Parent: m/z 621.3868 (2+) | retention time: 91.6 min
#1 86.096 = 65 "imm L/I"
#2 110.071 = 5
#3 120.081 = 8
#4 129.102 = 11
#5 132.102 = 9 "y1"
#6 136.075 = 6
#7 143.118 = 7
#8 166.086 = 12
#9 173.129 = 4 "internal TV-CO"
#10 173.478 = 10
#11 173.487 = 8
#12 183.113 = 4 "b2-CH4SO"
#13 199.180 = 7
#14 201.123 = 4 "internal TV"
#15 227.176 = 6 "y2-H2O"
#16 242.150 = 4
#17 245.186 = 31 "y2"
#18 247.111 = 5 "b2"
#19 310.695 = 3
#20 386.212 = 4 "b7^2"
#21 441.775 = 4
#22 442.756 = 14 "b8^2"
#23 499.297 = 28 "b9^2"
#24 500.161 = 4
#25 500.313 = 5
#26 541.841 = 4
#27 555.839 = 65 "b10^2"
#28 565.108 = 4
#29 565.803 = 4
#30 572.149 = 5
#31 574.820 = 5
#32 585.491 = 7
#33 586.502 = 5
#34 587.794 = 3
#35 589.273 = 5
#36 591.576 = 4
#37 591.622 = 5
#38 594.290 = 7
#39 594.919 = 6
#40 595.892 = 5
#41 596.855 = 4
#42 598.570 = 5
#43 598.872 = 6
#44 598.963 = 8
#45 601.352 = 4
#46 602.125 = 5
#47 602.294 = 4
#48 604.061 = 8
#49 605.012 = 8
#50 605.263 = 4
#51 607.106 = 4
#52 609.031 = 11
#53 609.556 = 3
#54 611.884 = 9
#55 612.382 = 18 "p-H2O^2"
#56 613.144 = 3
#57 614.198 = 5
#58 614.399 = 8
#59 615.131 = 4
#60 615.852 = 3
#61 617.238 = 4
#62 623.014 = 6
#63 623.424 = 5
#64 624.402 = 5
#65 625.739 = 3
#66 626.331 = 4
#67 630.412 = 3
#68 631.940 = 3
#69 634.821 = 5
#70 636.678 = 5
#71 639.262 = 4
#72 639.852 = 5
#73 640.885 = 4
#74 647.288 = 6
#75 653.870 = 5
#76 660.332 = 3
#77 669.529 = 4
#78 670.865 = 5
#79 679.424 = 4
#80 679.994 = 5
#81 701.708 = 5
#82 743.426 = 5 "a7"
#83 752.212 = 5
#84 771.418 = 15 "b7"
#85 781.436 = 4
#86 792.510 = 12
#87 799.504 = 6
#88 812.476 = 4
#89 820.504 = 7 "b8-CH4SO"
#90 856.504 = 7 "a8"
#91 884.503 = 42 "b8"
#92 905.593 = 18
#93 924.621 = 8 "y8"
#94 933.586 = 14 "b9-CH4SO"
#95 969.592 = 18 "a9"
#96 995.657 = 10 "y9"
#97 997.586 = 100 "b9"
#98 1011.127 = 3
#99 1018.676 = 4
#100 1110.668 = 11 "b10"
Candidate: VM(+15.99)APRTVLLLL [0.99]
Mods: oxidation on M2; Error: +1.1 ppm; Backbone bonds with an ion: 6 of 10; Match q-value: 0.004; From protein: HLA class I histocompatibility antigen, B alpha chain (HLA-B, P01889); Residues: 3-13; Protein's organism: Homo sapiens

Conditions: Organism: Homo sapiens. Sample details: run type: fraction series; strain: SK-N-MC expressing HLA-A*02:01; material: cells; health: Ewing sarcoma; treatment: interferon gamma; dose: 100 IU/mL; time: 24 h; extract: HLA class I peptides (bb7.2 immunoprecipitation); fraction: 1. The peptides went into the measurement without being digested by a protease. Fragmentation was carried out by HCD, with Orbitrap Fusion as the instrument.